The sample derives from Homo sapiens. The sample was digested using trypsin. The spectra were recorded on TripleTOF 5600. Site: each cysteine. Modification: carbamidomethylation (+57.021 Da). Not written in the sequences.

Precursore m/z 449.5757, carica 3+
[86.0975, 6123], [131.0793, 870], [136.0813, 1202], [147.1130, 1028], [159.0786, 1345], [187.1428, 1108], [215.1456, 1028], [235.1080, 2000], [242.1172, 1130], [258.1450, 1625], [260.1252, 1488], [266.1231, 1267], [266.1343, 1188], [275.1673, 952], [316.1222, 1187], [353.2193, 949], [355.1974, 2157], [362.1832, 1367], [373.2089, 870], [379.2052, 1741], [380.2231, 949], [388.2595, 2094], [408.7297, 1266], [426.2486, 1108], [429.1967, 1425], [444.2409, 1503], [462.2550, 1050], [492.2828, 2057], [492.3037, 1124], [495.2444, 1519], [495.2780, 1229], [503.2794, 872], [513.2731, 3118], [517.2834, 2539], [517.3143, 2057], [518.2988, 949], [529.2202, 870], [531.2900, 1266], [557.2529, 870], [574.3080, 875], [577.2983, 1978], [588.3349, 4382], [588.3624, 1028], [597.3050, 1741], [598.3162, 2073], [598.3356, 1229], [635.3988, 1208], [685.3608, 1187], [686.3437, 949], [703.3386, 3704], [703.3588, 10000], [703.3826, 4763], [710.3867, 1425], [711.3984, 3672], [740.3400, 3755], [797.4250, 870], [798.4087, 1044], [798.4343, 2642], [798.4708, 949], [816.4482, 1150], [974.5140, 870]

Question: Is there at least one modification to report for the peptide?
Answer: No.

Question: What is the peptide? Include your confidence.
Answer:
1) SATLASIDAELQK: confident

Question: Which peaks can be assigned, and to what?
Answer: 86.0975 [imm. L/I]; 131.0793 [a2]; 147.1130 [y1]; 159.0786 [b2]; 242.1172 [b3-H2O]; 258.1450 [y2-NH3]; 260.1252 [b3]; 275.1673 [y2]; 355.1974 [b4-H2O]; 373.2089 [b4]; 388.2595 [y3]; 408.7297 [y7++]; 429.1967 [internal IDAE]; 444.2409 [b5]; 513.2731 [b6-H2O]; 588.3349 [y5]; 685.3608 [y6-H2O]; 686.3437 [y6-NH3]; 703.3588 [y6]; 798.4343 [y7-H2O]; 816.4482 [y7]; 974.5140 [y9]